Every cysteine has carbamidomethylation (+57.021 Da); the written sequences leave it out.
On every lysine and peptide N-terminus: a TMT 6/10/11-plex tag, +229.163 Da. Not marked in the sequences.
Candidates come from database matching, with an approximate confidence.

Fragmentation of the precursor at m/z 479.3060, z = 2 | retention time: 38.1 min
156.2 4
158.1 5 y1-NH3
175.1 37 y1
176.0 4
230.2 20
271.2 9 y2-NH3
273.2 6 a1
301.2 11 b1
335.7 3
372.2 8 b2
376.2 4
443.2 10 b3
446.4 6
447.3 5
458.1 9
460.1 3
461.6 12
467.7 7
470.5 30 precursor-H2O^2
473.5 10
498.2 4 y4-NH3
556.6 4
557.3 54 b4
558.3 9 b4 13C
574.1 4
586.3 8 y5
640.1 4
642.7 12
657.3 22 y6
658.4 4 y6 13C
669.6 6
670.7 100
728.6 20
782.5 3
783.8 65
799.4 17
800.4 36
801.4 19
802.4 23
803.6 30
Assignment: AAANIIR
Probability: 0.90
Other possibilities: AAANILR (prob. 0.10)
I/L variants: identical fragment masses.
Molecular formula: C39[13C]4H77N12[15N]O11
Theoretical neutral mass: 956.5970 Da
Share of listed intensity explained: 34%
Cleavages seen: 5 of 6
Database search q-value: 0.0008
Measured neutral mass: 956.597 Da

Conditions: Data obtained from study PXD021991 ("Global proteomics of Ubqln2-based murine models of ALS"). Species in the dataset: Homo sapiens and Mus musculus. Conditions of this sample: material: hippocampus; tmt channels: Ubqln2 knockout and wild type littermates mixed; method: TMT10-plex SPS-MS3, Orbitrap Fusion; fraction: 5. Protease used: trypsin. Fragmentation by CID. Fragment tolerance: 0.5 m/z.